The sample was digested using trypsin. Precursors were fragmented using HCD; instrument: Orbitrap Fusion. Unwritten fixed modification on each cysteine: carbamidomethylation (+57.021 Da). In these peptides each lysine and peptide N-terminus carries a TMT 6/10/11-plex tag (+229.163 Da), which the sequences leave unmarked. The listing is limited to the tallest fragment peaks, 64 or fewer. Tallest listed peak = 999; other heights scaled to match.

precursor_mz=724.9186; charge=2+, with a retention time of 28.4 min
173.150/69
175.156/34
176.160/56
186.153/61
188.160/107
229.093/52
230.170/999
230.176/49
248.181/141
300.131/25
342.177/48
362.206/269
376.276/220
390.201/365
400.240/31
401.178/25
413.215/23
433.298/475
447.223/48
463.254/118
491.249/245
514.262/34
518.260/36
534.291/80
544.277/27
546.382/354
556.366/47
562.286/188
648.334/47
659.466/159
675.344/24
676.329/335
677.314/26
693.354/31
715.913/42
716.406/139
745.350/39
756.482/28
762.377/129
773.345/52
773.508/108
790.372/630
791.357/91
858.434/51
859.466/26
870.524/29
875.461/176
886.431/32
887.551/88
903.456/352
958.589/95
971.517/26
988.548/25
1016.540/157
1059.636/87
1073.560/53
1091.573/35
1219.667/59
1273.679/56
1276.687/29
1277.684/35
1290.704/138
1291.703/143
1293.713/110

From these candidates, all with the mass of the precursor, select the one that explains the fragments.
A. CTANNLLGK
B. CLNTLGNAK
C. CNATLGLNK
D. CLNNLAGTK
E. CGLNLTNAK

CTANNLLGK, option A.

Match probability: 0.99
Peak assignments: y1 = 376.276 | y2 = 433.298 | y3 = 546.382 | y4 = 659.466 | y5 = 773.508 | y6 = 887.551 | y7 = 958.589 | y8 = 1059.636 | b1 = 390.201 | b2 = 491.249 | b3 = 562.286 | b4 = 676.329 | b5 = 790.372 | b6 = 903.456 | b7 = 1016.540 | b8 = 1073.560 | y5-NH3 = 756.482 | y6-NH3 = 870.524 | b3-H2O = 544.277 | b5-NH3 = 773.345 | b6-NH3 = 886.431 | a1 = 362.206 | a2 = 463.254 | a3 = 534.291 | a4 = 648.334 | a5 = 762.377 | a6 = 875.461 | a7 = 988.548 | p-H2O 2+ = 715.913 | p-NH3 2+ = 716.406 | int NN = 229.093 | int ANN = 300.131 | int NNL = 342.177 | int TANN = 401.178 | int ANNL = 413.215 | intact tag = 230.170